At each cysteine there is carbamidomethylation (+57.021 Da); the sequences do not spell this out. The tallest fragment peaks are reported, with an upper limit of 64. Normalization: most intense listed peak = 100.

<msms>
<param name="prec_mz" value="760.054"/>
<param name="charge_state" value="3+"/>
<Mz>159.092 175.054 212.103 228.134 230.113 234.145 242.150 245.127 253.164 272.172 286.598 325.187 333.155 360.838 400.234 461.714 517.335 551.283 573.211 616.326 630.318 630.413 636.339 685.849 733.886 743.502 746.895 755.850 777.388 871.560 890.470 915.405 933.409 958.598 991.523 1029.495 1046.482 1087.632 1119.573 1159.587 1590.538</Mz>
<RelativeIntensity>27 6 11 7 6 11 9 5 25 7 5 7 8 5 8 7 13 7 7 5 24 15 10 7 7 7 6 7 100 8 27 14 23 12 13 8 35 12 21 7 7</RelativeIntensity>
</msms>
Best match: QGPCFLTELIQTIFTEQRP - high
PTMs: only the fixed ones | Bond coverage: 9 of 18 | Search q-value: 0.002 | Neutral mass: 2277.140 Da
Fragment matches: 212.103 [int. QT-H2O] | 230.113 [int. QT] | 242.150 [int. IQ] | 272.172 [y2] | 400.234 [y3] | 551.283 [y9-H2O++] | 573.211 [b5-NH3] | 630.318 [y5] | 777.388 [y6] | 890.470 [y7] | 915.405 [b8-H2O] | 933.409 [b8] | 991.523 [y8] | 1046.482 [b9] | 1119.573 [y9] | 1159.587 [b10]

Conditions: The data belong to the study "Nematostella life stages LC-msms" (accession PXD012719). This sample is of Nematostella vectensis origin. Cleaved with trypsin. The instrument used was Q Exactive. These are deconvoluted peaks, so an ion of higher charge, the precursor included, can appear at its 1+ m/z.